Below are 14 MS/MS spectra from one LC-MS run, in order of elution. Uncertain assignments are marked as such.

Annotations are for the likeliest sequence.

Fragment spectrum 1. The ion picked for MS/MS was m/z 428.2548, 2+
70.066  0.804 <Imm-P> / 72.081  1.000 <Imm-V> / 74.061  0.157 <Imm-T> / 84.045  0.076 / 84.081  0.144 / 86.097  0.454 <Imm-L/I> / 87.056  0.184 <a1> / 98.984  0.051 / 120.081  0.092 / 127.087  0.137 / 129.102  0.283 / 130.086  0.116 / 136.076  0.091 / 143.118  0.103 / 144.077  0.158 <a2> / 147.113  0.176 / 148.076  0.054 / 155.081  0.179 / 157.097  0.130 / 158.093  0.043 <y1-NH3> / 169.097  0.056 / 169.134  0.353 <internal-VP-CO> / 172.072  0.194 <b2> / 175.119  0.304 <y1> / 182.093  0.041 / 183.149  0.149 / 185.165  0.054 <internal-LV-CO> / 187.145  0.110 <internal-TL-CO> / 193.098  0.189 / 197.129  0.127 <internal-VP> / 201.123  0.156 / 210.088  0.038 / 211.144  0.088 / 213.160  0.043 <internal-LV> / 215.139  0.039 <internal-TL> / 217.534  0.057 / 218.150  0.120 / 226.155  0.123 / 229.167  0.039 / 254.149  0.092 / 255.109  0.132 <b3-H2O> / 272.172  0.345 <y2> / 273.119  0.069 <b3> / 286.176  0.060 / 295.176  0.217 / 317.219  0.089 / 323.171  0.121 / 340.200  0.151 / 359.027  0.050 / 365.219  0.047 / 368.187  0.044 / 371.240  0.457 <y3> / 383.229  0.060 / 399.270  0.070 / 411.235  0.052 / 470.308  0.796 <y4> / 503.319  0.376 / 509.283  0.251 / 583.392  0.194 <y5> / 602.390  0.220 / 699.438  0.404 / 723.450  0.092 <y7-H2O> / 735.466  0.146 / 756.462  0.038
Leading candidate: (+57.02)-GGTLVVPR
Conf.: leaning
Neutral mass: 854.495 Da

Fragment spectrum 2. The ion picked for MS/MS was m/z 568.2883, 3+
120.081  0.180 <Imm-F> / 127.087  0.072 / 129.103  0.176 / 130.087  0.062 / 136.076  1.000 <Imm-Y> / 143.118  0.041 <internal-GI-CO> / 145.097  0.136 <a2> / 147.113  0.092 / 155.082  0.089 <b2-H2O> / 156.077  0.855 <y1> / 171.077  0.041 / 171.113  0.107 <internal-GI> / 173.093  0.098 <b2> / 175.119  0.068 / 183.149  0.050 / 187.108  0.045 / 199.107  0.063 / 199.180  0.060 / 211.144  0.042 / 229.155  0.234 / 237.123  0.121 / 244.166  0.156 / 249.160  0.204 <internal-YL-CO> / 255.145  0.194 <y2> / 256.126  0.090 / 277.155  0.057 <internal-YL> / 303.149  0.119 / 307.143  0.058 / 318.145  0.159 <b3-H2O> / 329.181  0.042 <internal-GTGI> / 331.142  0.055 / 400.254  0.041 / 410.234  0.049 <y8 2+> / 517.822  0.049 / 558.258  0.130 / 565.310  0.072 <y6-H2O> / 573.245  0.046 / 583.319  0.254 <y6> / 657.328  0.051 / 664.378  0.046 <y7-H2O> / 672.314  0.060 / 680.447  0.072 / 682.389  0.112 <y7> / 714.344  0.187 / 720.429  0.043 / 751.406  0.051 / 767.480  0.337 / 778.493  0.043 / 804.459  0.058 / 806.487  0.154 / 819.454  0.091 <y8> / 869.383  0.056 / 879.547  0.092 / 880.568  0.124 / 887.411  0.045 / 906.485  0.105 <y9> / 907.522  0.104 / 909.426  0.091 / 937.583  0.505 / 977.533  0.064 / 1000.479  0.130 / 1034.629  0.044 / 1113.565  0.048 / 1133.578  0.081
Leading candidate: ATYLNSFSHVGTGIVH
Conf.: fairly confident
Chemical formula: C77H115N21O23 | Neutral mass: 1701.843 Da | Cleavage: one end was not made by the enzyme | Stretches of unproven order: A1-T2, Y3-F7, G11-I14

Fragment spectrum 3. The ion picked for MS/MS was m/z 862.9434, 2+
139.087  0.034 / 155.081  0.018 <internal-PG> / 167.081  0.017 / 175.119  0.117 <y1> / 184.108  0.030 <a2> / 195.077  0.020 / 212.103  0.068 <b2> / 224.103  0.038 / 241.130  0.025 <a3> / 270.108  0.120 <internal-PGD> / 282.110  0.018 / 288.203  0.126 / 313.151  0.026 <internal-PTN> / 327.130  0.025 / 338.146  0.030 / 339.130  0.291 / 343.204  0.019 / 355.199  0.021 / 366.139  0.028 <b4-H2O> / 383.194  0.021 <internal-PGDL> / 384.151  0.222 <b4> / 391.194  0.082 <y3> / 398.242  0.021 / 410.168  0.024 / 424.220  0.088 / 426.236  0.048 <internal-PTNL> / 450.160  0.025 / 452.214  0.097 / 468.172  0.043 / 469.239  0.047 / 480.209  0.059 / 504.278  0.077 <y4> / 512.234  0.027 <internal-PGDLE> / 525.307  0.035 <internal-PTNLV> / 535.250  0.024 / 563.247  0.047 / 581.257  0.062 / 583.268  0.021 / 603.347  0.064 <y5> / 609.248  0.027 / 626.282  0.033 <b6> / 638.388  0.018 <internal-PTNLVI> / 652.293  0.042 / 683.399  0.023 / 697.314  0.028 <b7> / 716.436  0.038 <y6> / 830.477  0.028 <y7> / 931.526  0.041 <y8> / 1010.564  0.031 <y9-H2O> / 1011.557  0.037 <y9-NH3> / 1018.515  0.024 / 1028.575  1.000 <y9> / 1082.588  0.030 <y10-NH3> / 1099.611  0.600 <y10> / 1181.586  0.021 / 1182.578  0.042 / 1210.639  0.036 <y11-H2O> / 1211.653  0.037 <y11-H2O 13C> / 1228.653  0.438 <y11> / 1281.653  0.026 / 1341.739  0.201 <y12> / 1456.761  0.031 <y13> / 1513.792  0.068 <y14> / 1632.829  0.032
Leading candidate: (+57.02)-GPGDLEAPTNLVISER
Conf.: tentative
Neutral mass: 1723.872 Da

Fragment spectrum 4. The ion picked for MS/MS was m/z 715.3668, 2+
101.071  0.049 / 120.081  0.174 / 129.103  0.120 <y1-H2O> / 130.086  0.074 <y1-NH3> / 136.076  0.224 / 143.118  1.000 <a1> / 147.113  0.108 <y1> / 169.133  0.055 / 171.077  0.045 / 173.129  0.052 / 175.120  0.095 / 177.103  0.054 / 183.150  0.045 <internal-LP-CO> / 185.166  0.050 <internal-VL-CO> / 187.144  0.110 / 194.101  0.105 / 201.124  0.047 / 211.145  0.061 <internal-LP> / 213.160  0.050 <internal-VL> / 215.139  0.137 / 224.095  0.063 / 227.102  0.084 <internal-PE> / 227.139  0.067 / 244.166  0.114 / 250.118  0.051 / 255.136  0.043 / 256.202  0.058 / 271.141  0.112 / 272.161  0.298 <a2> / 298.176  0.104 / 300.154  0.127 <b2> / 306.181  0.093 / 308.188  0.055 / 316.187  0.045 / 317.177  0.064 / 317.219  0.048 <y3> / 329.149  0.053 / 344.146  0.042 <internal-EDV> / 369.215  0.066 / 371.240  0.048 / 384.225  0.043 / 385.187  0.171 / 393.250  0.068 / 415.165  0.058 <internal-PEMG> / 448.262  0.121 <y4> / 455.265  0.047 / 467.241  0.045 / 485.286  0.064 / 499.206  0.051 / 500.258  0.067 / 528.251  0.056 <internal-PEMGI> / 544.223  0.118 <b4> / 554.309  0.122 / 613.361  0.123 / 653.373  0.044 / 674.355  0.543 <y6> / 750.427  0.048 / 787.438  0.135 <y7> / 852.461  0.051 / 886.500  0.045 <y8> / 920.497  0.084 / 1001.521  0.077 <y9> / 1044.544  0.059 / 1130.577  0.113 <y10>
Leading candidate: (+57.02)-LEEDVLPEMGIK
Conf.: leaning
Could also be: LE(+57.02)EDVLPEMGIK - doubtful
Neutral mass: 1428.719 Da

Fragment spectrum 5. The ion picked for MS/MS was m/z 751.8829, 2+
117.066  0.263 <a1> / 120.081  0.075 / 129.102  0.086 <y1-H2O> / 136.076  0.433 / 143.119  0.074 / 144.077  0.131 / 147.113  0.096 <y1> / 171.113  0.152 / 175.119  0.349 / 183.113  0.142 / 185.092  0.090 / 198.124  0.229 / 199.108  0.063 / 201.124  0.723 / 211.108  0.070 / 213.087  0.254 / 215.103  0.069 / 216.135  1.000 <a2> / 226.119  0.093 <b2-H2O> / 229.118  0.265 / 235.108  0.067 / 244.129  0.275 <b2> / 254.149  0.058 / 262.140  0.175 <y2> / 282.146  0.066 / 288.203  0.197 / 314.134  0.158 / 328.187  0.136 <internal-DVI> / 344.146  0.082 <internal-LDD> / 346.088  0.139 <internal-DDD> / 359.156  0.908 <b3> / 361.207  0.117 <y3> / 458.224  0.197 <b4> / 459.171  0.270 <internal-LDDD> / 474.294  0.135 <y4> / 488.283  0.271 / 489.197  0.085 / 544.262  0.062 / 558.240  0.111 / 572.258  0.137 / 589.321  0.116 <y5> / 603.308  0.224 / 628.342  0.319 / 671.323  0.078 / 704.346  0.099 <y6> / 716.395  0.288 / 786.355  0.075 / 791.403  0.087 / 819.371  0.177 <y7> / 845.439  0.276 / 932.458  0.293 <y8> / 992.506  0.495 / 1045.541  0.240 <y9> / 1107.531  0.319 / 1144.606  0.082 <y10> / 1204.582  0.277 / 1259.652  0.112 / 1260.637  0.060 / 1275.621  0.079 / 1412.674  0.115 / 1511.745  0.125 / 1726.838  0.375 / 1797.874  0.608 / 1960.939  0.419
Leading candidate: (+57.02)-SVDVILDDDLVDK
Conf.: leaning
Neutral mass: 1501.751 Da

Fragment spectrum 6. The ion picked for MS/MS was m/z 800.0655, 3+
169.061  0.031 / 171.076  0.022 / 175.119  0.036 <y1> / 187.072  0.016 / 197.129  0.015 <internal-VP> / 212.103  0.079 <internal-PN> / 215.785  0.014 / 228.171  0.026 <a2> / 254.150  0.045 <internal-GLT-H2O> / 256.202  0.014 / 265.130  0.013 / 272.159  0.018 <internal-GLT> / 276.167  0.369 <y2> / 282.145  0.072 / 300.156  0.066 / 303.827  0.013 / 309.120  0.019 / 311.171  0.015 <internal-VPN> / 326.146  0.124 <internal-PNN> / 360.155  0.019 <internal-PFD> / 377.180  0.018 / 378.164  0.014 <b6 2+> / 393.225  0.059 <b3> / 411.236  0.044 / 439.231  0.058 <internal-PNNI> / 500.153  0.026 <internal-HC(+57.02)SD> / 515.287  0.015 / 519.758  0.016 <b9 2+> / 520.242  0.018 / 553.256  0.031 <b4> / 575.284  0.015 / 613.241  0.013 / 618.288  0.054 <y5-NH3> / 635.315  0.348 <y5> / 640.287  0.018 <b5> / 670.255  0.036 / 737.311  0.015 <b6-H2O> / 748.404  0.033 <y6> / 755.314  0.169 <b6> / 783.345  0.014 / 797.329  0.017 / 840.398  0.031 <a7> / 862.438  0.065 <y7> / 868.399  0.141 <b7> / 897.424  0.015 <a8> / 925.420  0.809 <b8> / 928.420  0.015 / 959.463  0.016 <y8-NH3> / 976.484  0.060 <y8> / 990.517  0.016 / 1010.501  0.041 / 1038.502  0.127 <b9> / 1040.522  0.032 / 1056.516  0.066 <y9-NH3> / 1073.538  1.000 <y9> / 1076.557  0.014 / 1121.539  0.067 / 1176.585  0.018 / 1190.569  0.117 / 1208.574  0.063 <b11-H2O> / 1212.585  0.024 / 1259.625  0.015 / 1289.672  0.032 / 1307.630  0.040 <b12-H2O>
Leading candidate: (+57.02)-VVHC(+57.02)SDLGLTSVPNNIPFDTR
Conf.: tentative
Could also be: VVH(+57.02)C(+57.02)SDLGLTSVPNNIPFDTR - doubtful
Neutral mass: 2397.175 Da

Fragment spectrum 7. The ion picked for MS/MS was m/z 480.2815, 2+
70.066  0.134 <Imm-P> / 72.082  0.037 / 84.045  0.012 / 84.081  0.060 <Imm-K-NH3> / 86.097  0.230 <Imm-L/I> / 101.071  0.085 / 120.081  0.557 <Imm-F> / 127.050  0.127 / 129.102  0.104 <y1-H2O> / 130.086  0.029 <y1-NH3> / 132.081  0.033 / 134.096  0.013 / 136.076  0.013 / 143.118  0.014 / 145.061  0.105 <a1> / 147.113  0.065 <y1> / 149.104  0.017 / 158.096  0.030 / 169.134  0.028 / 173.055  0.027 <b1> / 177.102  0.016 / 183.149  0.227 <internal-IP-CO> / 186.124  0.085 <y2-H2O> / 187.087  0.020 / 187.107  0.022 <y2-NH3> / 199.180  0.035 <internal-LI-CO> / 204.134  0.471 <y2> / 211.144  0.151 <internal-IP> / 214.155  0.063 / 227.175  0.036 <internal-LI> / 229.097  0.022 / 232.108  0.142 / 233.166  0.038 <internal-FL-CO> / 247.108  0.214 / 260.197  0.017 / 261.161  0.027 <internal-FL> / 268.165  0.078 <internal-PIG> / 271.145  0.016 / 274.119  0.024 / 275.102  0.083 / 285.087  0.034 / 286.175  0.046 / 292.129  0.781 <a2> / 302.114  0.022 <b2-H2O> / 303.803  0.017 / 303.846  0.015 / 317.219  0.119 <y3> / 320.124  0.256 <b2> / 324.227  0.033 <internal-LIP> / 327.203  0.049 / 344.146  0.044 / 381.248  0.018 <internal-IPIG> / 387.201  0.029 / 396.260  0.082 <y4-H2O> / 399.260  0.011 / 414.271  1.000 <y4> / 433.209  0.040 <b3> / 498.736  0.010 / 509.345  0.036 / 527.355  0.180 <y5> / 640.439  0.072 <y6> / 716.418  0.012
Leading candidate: (+57.02)-DFLIPIGK
Conf.: fairly confident
Chemical formula: C46H74N10O12 | Neutral mass: 958.548 Da | Stretches of unproven order: none

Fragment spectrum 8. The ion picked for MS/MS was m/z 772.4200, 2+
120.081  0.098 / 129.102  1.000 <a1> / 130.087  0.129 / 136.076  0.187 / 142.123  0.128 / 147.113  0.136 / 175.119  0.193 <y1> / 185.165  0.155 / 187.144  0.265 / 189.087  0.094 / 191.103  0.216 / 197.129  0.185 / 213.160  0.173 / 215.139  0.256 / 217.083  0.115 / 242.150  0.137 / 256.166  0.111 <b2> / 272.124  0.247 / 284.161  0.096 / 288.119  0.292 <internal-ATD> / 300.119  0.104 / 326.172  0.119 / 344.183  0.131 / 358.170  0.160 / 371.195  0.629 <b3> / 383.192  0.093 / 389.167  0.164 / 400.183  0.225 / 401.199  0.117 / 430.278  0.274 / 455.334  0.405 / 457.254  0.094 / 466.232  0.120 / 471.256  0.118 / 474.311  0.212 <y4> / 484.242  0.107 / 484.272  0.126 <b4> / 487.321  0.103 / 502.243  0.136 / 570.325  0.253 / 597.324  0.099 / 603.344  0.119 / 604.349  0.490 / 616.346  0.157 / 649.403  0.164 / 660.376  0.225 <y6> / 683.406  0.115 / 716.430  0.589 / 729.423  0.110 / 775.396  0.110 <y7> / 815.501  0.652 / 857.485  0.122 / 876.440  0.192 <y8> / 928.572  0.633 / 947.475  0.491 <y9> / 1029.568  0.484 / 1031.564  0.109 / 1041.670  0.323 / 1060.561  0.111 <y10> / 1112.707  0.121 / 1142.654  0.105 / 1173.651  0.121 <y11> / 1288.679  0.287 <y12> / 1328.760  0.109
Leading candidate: (+57.02)-VVDLLATDADIVSR
Conf.: leaning
Neutral mass: 1542.825 Da

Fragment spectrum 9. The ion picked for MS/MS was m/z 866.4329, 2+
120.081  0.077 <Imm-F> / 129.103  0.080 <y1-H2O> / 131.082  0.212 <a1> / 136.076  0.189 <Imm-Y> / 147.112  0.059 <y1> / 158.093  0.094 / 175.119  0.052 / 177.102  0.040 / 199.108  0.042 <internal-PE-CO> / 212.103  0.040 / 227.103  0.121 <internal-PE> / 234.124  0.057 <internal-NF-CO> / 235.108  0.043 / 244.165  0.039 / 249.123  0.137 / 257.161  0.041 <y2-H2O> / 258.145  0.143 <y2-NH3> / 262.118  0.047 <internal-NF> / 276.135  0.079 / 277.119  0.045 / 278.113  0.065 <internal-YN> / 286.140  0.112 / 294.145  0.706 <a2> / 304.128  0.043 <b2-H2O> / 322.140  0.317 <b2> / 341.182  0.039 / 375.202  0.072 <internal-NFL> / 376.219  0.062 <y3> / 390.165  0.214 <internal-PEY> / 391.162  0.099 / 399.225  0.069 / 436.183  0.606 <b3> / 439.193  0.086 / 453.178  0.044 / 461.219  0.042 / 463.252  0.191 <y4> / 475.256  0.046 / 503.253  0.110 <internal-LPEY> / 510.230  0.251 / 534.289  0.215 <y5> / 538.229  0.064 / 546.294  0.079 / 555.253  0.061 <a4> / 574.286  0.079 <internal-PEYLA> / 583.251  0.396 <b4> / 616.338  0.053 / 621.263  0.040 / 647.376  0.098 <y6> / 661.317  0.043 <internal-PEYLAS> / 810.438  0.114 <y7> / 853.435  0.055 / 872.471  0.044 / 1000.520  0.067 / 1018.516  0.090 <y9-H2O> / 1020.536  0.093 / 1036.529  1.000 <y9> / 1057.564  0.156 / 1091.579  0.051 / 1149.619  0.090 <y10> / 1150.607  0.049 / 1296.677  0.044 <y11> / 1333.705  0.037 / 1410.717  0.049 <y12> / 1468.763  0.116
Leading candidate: (+57.02)-TYNFLPEYLASTQK
Conf.: leaning
Neutral mass: 1730.851 Da

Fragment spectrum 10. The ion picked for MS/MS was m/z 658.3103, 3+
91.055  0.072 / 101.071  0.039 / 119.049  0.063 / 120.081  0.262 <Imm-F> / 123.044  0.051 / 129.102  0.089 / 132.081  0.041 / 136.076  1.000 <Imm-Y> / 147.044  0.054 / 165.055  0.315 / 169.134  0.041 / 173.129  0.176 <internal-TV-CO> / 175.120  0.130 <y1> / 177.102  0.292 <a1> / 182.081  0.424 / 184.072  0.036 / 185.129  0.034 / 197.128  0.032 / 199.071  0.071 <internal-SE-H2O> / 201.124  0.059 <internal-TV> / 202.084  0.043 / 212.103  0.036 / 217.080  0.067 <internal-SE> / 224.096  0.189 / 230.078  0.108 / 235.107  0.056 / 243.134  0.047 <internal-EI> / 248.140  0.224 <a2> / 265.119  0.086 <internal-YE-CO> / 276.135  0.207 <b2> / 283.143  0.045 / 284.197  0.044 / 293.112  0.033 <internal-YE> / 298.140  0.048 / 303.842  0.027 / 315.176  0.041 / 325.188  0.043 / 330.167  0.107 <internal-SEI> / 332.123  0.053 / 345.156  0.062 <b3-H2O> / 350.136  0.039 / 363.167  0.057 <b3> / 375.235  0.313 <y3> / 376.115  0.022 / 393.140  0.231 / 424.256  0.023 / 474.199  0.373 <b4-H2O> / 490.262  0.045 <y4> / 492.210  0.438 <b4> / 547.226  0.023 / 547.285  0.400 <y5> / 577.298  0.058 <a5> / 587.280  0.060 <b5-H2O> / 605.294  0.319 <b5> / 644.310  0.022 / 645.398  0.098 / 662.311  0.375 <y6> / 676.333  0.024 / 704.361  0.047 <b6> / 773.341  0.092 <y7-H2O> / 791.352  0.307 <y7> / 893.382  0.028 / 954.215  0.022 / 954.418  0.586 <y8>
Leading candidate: (+57.02)-FASEIVDTVYEDGDSIR
Conf.: leaning
Neutral mass: 1971.909 Da

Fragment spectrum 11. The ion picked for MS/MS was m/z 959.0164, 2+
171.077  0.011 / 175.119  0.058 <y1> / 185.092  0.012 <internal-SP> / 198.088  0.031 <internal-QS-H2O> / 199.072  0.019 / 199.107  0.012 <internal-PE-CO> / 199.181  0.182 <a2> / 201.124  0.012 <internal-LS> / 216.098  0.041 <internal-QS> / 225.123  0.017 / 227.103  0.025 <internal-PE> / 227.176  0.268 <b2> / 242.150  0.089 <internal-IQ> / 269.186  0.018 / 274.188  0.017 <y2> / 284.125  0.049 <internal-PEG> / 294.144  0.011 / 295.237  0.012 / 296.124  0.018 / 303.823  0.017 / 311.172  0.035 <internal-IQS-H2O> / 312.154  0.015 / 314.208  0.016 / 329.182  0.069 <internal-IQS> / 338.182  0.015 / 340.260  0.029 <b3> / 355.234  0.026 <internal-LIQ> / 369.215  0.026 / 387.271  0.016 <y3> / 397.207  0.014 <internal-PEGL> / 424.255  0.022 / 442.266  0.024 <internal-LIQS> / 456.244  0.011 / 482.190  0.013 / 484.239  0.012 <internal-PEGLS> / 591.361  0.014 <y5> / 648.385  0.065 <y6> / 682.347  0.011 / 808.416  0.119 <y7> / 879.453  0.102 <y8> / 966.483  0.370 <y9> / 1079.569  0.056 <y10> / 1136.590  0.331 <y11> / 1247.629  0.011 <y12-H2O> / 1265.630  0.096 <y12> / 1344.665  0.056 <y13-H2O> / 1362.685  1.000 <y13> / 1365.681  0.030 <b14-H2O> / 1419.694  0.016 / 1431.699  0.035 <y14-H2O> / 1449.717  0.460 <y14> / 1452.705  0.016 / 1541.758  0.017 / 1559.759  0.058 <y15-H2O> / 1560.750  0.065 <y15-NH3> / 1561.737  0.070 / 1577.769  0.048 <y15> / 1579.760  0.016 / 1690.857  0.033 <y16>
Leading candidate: LLIQSPEGLSAC(+57.02)GGFLVR
Conf.: confident
Chemical formula: C85H141N23O25S | Neutral mass: 1916.018 Da | Cleavage: one end was not made by the enzyme | Stretches of unproven order: G14-F15

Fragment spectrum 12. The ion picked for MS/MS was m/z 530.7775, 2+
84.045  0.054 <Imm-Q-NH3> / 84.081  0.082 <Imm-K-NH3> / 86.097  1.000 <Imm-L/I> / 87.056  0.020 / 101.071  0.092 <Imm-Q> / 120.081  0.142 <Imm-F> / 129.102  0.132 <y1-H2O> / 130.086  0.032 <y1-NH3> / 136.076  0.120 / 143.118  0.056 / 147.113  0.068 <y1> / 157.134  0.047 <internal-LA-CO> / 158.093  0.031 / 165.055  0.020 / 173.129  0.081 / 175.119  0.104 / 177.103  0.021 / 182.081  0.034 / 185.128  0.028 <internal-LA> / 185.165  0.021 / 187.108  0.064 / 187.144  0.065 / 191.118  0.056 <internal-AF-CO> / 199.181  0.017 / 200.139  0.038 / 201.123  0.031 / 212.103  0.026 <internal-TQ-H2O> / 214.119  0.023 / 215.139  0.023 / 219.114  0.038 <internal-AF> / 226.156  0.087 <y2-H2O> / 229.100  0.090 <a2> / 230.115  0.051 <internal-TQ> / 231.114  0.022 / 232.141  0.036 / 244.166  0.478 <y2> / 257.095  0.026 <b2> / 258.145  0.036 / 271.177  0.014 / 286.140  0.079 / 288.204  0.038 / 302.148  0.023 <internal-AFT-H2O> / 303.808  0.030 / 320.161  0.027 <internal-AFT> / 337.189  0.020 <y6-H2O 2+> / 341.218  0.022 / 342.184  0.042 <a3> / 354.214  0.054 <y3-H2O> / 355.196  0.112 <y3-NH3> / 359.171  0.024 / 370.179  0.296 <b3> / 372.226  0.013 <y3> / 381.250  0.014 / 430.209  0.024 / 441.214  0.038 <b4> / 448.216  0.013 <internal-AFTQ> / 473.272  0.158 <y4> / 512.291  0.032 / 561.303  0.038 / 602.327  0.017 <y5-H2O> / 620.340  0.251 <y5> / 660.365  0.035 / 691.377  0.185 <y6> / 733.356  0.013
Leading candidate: C(+39.99)LLAFTQPK
Conf.: leaning
Neutral mass: 1059.540 Da

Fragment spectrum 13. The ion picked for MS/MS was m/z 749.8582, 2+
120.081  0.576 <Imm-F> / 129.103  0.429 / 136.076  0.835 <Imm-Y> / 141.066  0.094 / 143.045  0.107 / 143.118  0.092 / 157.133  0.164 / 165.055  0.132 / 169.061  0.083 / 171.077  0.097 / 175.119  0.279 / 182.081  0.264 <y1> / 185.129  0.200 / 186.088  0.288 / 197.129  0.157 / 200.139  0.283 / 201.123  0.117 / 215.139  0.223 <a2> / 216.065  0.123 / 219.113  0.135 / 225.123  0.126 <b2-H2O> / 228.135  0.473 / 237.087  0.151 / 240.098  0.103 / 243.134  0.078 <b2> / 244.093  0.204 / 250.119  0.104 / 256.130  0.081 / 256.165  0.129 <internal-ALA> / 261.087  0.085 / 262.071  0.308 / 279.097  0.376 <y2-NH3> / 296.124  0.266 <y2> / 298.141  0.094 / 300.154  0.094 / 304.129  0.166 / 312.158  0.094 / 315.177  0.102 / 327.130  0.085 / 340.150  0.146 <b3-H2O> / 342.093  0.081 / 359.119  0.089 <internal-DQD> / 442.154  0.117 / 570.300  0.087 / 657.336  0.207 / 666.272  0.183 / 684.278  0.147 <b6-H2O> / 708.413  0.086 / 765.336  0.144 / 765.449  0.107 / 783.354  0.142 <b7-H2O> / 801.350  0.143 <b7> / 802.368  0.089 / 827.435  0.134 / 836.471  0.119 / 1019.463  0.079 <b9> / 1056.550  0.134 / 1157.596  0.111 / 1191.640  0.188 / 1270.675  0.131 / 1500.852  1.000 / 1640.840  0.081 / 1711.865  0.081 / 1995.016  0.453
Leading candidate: ELDQDTVFALANY
Conf.: fairly confident
Chemical formula: C67H99N15O24 | Neutral mass: 1497.702 Da | Cleavage: one end was not made by the enzyme | Stretches of unproven order: E1-L2, D3-V7, F8-A9, L10-A11

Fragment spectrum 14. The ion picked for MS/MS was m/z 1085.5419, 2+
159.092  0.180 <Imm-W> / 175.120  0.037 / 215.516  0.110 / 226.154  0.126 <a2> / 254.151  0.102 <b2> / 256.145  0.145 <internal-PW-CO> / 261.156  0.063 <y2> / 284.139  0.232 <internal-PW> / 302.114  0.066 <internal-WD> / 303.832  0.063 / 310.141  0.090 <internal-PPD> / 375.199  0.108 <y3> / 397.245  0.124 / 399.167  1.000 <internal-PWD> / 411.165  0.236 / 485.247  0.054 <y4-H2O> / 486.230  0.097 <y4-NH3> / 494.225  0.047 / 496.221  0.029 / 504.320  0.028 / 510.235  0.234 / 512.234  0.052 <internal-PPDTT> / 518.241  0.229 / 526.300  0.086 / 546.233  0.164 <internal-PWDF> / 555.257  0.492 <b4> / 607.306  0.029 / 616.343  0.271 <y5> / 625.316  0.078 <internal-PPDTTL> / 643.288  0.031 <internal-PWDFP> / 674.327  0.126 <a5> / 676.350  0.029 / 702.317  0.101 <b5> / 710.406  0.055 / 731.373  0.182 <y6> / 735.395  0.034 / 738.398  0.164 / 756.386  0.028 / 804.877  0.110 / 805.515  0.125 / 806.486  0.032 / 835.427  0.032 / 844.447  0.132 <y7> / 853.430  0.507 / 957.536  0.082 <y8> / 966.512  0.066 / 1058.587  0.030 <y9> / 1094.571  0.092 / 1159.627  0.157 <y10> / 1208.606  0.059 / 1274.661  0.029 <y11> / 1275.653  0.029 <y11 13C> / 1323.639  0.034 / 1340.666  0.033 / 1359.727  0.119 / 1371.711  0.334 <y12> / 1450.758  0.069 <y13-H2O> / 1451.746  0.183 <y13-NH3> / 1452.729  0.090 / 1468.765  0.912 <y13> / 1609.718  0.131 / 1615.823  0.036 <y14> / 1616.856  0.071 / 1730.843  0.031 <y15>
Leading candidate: (+57.02)-VPWDFPPDTTLLDLQNNK
Conf.: leaning
Neutral mass: 2169.069 Da

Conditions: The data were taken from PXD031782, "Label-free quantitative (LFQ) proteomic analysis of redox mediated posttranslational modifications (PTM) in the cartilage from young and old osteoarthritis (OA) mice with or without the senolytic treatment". Organism: Mus musculus. The study asks whether intra-articular senolytic treatment (UBX0101, a p53/MDM2 interaction inhibitor) changes oxidative post-translational modifications (advanced glycation and lipoxidation end products) and protein abundance in knee joint cartilage of young and aged mice with surgically induced osteoarthritis. Young (10 week) and aged (19 month) male mice received anterior cruciate ligament transection and then vehicle or UBX0101 injections, and cartilage proteins were analysed by label-free proteomics. Conditions of this sample: strain: C57BL/6; material: knee joint cartilage; health: osteoarthritis (anterior cruciate ligament transection). Protein digestion was performed with trypsin. The data come from Q Exactive HF.